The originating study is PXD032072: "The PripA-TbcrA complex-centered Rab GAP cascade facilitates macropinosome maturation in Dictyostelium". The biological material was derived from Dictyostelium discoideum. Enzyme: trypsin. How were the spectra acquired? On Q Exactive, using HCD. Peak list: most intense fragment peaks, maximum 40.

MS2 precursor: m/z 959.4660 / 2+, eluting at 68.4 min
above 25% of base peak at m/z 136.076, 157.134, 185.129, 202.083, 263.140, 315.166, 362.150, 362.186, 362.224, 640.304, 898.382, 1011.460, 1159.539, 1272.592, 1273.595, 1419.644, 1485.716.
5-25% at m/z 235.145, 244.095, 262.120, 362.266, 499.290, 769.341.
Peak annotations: y5 = 640.304, y6 = 769.341, y7 = 898.382, y8 = 1011.460, y10 = 1272.592, y11 = 1419.644, b2 = 185.129, b5 = 499.290, a2 = 157.134, internal-SN = 202.083, internal-EN = 244.095, internal-FN = 262.120, internal-ISN = 315.166, Imm-Y = 136.076, y10+i = 1273.595
What it could be:
  AISNIFNFIEENESYK: fairly high, 90%
PTMs: none
Calculated monoisotopic mass: 1916.9156 Da
Error: +1.0 ppm
Intensity explained: 68%
Cleavages seen: 7 of 15
Measured neutral mass: 1916.917 Da
Order not shown by the fragments: A1-I2, S3-I5, N7-F8, N12-K16